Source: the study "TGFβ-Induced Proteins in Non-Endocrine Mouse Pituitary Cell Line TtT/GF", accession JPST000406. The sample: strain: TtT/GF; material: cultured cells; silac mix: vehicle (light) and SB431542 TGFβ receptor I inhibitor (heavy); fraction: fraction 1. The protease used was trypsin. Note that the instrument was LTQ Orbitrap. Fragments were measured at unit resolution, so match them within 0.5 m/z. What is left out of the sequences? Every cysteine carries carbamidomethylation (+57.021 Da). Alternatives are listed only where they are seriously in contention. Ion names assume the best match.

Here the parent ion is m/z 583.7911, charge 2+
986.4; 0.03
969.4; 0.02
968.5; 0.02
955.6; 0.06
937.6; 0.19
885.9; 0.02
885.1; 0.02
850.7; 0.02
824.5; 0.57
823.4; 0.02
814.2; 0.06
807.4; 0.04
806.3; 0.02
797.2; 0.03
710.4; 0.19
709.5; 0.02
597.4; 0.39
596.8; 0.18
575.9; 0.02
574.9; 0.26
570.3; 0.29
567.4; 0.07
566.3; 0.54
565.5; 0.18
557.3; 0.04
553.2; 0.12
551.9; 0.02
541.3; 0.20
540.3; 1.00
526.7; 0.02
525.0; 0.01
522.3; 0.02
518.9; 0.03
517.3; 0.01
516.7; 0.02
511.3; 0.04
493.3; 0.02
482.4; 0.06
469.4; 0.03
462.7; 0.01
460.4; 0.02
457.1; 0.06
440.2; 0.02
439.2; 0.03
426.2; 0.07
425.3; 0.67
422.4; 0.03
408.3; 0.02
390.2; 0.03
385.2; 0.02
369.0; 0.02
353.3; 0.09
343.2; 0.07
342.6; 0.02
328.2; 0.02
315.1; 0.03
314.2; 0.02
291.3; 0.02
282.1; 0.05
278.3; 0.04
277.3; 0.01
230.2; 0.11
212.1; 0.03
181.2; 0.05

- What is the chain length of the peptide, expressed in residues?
  It contains 10 residues.

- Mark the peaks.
  824.5 -> y7; 597.4 -> y5; 570.3 -> b5; 574.9 -> precursor-H2O^2+; 710.4 -> y6; 937.6 -> y8; 553.2 -> b5-NH3; 230.2 -> b2; 353.3 -> y3; 343.2 -> b3; 482.4 -> y4; 457.1 -> b4; 282.1 -> y2; 181.2 -> y1; 807.4 -> y7-NH3; 986.4 -> b9; 469.4 -> y8^2+; 439.2 -> b4-H2O; 212.1 -> b2-H2O; 968.5 -> b9-H2O

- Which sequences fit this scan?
  DNINIDEATR(+6), secure